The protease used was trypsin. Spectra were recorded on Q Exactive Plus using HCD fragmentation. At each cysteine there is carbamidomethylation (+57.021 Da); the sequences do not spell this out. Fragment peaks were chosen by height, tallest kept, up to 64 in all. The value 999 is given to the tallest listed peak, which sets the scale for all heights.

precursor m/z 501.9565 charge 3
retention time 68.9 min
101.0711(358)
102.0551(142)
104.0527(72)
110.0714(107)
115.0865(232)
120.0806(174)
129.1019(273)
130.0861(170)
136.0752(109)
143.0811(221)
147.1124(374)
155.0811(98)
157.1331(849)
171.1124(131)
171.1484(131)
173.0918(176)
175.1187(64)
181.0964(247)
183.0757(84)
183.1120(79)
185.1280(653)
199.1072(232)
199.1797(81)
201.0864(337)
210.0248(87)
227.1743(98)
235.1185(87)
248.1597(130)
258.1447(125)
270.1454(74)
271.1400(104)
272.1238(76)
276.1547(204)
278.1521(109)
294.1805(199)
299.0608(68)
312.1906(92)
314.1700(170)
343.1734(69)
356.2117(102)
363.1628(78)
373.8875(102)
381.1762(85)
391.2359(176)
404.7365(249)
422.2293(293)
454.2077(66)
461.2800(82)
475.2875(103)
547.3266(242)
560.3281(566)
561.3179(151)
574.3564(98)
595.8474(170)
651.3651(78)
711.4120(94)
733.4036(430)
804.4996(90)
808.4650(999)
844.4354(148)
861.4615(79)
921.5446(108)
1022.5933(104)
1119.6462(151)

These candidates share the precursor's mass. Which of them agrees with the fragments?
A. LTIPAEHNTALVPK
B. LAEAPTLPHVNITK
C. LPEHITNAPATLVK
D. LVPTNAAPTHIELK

Option B: LAEAPTLPHVNITK.

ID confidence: 99%
Peak labels: immonium E (102.0551); immonium H (110.0714); y1-H2O (129.1019); y1-NH3 (130.0861); y1 (147.1124); a2 (157.1331); internal PT-CO (171.1124); internal AE-CO (173.0918); internal PT-H2O (181.0964); internal AE-H2O (183.0757); b2 (185.1280); internal PT (199.1072); internal AE (201.0864); internal PH (235.1185); y2 (248.1597); internal APT (270.1454); internal AEA (272.1238); internal PTL-H2O (294.1805); internal PTL (312.1906); b3 (314.1700); y6 2+ (356.2117); y7 2+ (404.7365); y8 2+ (461.2800); y4 (475.2875); y10 2+ (560.3281); y5 (574.3564); y11 2+ (595.8474); y12-H2O 2+ (651.3651); y6 (711.4120); y7 (808.4650); y8 (921.5446); y9 (1022.5933); y10 (1119.6462)
Another precursor seems to contribute: AAQWGVLMK (2+), giving b2 (143.0811); b3 (271.1400); y2 (278.1521); y3 (391.2359); y5 (547.3266); y6 (733.4036); y7 (861.4615)